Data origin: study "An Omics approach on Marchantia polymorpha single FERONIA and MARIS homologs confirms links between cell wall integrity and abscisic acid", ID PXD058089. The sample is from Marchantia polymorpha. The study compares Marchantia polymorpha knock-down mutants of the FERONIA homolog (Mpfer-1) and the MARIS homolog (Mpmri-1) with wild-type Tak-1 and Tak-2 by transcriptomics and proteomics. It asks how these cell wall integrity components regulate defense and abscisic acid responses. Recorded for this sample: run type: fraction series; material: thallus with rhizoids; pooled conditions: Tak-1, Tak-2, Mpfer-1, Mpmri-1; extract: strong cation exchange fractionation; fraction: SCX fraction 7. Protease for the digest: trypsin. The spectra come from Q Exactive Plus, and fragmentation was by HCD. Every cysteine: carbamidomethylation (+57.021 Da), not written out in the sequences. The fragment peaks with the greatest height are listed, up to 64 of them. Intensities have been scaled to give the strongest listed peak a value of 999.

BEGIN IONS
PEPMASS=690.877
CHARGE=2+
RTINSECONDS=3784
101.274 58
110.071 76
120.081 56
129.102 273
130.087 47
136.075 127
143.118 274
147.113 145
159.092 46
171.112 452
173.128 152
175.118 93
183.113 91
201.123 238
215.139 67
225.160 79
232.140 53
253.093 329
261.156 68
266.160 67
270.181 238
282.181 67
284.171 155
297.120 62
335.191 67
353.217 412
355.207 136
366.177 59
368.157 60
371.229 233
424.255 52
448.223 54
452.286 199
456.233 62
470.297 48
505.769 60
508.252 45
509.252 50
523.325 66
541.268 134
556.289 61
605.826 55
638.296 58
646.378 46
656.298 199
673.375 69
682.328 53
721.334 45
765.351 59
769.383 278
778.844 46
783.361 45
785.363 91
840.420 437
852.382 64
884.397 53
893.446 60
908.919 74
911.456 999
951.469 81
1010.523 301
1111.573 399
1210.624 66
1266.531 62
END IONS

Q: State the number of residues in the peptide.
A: It contains 14 residues.

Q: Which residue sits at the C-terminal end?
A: The residue is lysine (K).

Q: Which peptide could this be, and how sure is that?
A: GIVTVAALDADAHK
Match confidence: firm

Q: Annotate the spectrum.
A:
  147.113 y1+
  284.171 y2+
  355.207 y3+
  541.268 y5+
  656.298 y6+
  769.383 y7+
  840.420 y8+
  911.456 y9+
  456.233 y9++
  1010.523 y10+
  505.769 y10++
  1111.573 y11+
  556.289 y11++
  605.826 y12++
  171.112 b2+
  270.181 b3+
  371.229 b4+
  470.297 b5+
  129.102 y1-H2O+
  130.087 y1-NH3+
  266.160 y2-H2O+
  893.446 y9-H2O+
  353.217 b4-H2O+
  452.286 b5-H2O+
  523.325 b6-H2O+
  143.118 a2+
  173.128 internal-VT-CO
  183.113 internal-VT-H2O
  201.123 internal-VT
  110.071 imm. H

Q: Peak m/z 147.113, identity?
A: The ion y1+ gives the peak at m/z 147.113; it corresponds to the last residue (K), charge 1+.

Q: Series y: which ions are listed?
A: y1, y2, y3, y5, y6, y7, y8, y9, y10, y11 and y12.

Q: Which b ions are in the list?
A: b2, b3, b4 and b5.

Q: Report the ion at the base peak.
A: That's y9+ at m/z 911.456, in other words the last 9 residues (AALDADAHK), charge 1+.